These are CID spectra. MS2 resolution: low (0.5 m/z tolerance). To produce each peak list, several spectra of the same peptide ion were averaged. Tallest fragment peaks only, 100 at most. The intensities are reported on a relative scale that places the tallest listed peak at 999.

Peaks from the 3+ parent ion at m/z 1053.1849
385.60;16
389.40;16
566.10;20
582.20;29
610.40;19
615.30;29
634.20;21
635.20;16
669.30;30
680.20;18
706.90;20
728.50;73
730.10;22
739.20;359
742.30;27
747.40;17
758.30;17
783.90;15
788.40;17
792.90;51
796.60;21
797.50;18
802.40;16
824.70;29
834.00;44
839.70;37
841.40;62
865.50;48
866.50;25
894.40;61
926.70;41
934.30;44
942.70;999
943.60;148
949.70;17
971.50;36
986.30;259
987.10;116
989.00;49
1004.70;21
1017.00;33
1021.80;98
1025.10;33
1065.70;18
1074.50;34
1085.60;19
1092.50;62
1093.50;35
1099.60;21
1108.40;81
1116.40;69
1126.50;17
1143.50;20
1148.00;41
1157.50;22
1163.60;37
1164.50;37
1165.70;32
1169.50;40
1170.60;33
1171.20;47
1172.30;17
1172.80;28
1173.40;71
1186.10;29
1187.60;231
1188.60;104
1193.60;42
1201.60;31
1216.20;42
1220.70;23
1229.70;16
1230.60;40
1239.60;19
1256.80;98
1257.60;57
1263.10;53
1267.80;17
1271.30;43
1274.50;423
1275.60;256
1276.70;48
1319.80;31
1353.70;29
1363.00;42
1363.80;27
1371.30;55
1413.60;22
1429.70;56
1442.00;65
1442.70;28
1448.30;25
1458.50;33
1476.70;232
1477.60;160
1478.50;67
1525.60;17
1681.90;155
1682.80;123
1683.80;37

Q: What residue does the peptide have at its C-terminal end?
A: Residue: arginine (R).

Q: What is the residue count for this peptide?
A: Number of residues: 30.

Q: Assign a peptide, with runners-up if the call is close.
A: LATM[+15.9949]SNPVLMLSPGPGVPSEAGC[+57.0215]M[+15.9949]PELLTR [0.98]

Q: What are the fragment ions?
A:
m/z 728.50: y6
m/z 739.20: y13(2+)
m/z 865.50: y16(2+)
m/z 942.70: y18(2+)
m/z 986.30: y19(2+)
m/z 1092.50: y9
m/z 1093.50: y9 M+1
m/z 1108.40: y21(2+)
m/z 1163.60: y10
m/z 1164.50: y22(2+)
m/z 1187.60: b11
m/z 1188.60: b11 M+1
m/z 1256.80: b12-H2O
m/z 1274.50: b12
m/z 1353.70: b13-H2O
m/z 1476.70: y13
m/z 1477.60: y13 M+1
m/z 1681.90: b17
m/z 1682.80: b17 M+1

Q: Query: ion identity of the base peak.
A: Assignment for m/z 942.70: y18(2+), i.e. the last 18 residues (PGPGVPSEAGCMPELLTR), charge 2+.

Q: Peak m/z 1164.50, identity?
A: m/z 1164.50 = y22(2+); the last 22 residues (LMLSPGPGVPSEAGCMPELLTR), charge 2+.